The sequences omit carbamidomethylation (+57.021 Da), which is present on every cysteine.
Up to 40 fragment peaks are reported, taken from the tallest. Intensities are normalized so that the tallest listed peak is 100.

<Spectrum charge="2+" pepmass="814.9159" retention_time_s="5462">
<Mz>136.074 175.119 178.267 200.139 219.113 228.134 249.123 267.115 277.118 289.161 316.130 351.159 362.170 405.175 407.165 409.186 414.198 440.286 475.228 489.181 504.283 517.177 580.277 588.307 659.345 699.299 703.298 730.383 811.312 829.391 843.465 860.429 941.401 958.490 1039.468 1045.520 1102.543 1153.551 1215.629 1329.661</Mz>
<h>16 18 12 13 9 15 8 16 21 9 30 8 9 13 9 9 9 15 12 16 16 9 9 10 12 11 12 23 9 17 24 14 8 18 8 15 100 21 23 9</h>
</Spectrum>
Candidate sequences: {"ADLNLGSDLAALGEGGR": "99%"}
Modified residues: none; Formula: C67H113N21O26; Theoretical neutral mass: 1627.8166 Da; Share of listed intensity explained: 49%; Cleavages seen: 12 of 16; Order not fixed by the main ion series: A1-L3, G13-E14
Peaks accounted for:
mz,ion
175.119,y1
200.139,int(LN-28)
228.134,int(LN)
289.161,y3
414.198,b4
475.228,y5
588.307,y6
659.345,y7
730.383,y8
843.465,y9
958.490,y10
1045.520,y11
1102.543,y12
1215.629,y13
1329.661,y14

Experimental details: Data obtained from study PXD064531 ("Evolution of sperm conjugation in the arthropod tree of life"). Recorded for this sample: organism: Cuerna striata; material: spermatostyles (pooled from several males); extract: SDS-PAGE gel slice, in-gel tryptic digest; fraction: gel slice 2. Cleavage enzyme: trypsin. The spectra were recorded on Orbitrap Fusion Lumos.